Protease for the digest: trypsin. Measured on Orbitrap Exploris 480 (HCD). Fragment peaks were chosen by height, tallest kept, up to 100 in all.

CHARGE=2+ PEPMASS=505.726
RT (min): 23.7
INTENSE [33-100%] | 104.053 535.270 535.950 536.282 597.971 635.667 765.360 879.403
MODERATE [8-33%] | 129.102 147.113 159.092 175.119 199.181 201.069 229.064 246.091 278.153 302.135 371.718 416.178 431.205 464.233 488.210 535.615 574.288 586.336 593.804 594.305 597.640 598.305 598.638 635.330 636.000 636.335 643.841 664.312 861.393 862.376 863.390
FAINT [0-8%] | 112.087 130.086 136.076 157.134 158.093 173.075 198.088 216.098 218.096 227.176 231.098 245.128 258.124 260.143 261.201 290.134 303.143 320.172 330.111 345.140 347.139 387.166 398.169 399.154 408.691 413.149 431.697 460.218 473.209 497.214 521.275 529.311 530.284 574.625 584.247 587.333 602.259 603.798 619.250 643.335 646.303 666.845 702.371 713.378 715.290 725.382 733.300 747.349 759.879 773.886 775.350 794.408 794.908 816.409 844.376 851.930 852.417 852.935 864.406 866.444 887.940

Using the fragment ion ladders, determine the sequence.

The precursor, m/z 505.726 with charge state 2+, has neutral mass 1009.437 Da.

In the y series, reading runs from the C-terminus and begins at water plus a proton (19.018):
y1 147.113: +128.095 = K
y2 278.153: +131.040 = M
y3 464.233: +186.080 = W
y4 535.270: +71.037 = A
y5 664.312: +129.042 = E
y6 765.360: +101.048 = T
y7 879.403: +114.043 = N
Interval from the last y ion to the full peptide (MH+): 131.04 = M

b series, read from the N-terminus, starting from a proton (1.007):
b2 246.091: +245.084 = a gap (could be M + N, in either order)
b3 347.139: +101.048 = T
b 733.300: +386.161 = an unresolved gap
From the final b ion to the full peptide (MH+, water subtracted): 259.13 = a gap (could be K + M, in either order)

The assignment is MNTEAWMK, and calculation gives its mass as 1009.436 Da.

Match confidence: 99%
Assignments: immonium M 104.053, y1-H2O 129.102, y1-NH3 130.086, y1 147.113, immonium W 159.092, a2 218.096, b2-NH3 229.064, b2 246.091, y2-H2O 260.143, y2 278.153, TEA internal 302.135, b3-NH3 330.111, NTE internal 345.140, b3 347.139, EAW internal 387.166, NTEA internal 416.178, y7-NH3++ 431.697, y3 464.233, precursor-NH3++ 497.214, y4 535.270, y5-H2O 646.303, y5 664.312, b6-H2O 715.290, b6 733.300, y6-H2O 747.349, y6 765.360, y7-H2O 861.393, y7-NH3 862.376, y7 879.403